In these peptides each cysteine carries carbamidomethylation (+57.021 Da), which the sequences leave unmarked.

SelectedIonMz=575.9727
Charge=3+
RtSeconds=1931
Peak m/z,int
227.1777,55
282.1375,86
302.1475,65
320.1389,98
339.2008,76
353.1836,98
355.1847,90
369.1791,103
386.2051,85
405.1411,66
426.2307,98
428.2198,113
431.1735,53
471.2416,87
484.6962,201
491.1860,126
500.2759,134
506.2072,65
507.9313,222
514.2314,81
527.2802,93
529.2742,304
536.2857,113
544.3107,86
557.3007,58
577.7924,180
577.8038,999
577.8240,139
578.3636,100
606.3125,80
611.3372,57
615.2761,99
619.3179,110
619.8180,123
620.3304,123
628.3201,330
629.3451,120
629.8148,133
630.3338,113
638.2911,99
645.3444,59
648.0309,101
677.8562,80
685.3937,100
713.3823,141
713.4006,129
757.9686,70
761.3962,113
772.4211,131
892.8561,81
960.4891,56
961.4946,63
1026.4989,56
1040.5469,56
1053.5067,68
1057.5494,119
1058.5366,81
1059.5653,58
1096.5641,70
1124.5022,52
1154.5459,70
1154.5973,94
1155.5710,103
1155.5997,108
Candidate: SVNAVTPPGMSVRPEGK
Confidence: 99%
Molecular formula: C73H124N22O24S
Calculated monoisotopic mass: 1724.8880 Da
Precursor mass error: +4.8 ppm
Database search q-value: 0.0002
Protein match: Ketoisovalerate oxidoreductase subunit VorA (NEF87_002289, A0ABY6HU73)
Location: 209-225
Taxon: Candidatus Lokiarchaeum
Neutral mass: 1724.896 Da
Explained peaks: y6 (685.3937), y7 (772.4211), y9 (960.4891), y10 (1057.5494), y10 2+ (529.2742), y11 (1154.5973), y11 2+ (577.8038), y12 2+ (628.3201), y13 2+ (677.8562), y14 2+ (713.3823), y12-H2O 2+ (619.3179), y12-NH3 2+ (619.8180), y15-H2O 2+ (761.3962), y9 iso1 (961.4946), y11 iso1 (1155.5997)

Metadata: Sample origin: Candidatus Lokiarchaeum ossiferum. Conditions of this sample: material: formaldehyde-crosslinked cell lysate; treatment: anti-Lokiactin antibody pull-down; extract: immunoprecipitation, on-bead digest. Digestion protease: trypsin. The spectra were recorded on timsTOF HT.